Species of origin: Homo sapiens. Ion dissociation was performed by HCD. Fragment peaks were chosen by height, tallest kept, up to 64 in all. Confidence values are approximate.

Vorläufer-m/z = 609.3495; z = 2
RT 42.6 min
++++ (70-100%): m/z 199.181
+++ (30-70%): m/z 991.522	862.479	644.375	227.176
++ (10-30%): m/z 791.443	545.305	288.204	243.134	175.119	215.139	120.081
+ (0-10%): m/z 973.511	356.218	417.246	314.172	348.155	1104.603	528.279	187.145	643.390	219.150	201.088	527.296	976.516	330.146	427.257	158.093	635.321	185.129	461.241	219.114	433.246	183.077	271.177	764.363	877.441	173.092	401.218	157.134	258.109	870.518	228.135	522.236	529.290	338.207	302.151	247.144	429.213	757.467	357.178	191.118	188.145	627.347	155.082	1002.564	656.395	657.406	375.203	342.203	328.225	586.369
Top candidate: IIEAFVQELR, confident, 99%
Mods: none; Molecular formula: C56H92N14O16; Calculated monoisotopic mass: 1216.6816 Da; Bond coverage: 9 of 9; From protein: Vasodilator-stimulated phosphoprotein (VASP, P50552); Taxon: Homo sapiens; Neutral mass: 1216.684 Da
Ion assignments: 175.119 y1 | 288.204 y2 | 417.246 y3 | 545.305 y4 | 644.375 y5 | 791.443 y6 | 862.479 y7 | 991.522 y8 | 1104.603 y9 | 227.176 b2 | 356.218 b3 | 427.257 b4 | 158.093 y1-17 | 271.177 y2-17 | 527.296 y4-18 | 528.279 y4-17 | 627.347 y5-17 | 973.511 y8-18 | 338.207 b3-18 | 199.181 a2 | 328.225 a3 | 173.092 internal EA-28 | 183.077 internal EA-18 | 191.118 internal AF-28 | 201.088 internal EA | 215.139 internal IE-28 | 219.114 internal AF | 219.150 internal FV-28 | 228.135 internal VQ | 243.134 internal IE | 247.144 internal FV | 258.109 internal QE | 314.172 internal IEA | 330.146 internal EAF-18 | 348.155 internal EAF | 357.178 internal VQE | 375.203 internal FVQ | 461.241 internal IEAF | 120.081 imm F